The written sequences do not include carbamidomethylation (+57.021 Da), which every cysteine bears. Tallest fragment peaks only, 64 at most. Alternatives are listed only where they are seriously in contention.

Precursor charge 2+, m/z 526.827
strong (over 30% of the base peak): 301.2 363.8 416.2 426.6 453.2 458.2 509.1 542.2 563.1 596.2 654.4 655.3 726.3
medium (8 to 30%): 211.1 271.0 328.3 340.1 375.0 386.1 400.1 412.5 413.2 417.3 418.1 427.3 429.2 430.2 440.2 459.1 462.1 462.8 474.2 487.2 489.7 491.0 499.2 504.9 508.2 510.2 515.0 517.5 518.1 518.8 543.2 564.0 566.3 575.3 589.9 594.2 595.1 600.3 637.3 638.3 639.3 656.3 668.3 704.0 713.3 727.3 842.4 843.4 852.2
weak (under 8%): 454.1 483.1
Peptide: (+26.02)-AIEIIAGALR [good]
Modified residues: an acetaldehyde adduct on the N-terminus | Calculated mass: 1051.6390 Da | Intensity explained: 22% | Cleavages seen: 5 of 9 | Measured neutral mass: 1051.639 Da | Order taken from the database: A1-I2, G7-R10
Identified fragments: 416.2 is y4 | 487.2 is y5 | 600.3 is y6 | 301.2 is y6 2+ | 713.3 is y7 | 842.4 is y8 | 211.1 is b2 | 340.1 is b3 | 453.2 is b4 | 566.3 is b5 | 637.3 is b6 | 271.0 is y2-NH3 | 417.3 is y4 13C | 454.1 is b4 13C | 638.3 is b6 13C | 843.4 is y8 13C

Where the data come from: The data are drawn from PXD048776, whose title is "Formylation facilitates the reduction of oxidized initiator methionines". The sample comes from Escherichia coli. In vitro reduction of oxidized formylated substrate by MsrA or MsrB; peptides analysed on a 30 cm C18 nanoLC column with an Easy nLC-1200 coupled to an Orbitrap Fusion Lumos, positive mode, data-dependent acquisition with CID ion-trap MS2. Experimental condition: method: C18 nanoLC, Orbitrap Fusion Lumos, positive mode, DDA CID. Digestion enzyme: trypsin. Peptides were fragmented with CID. Expect fragment mass errors of up to 0.5 m/z.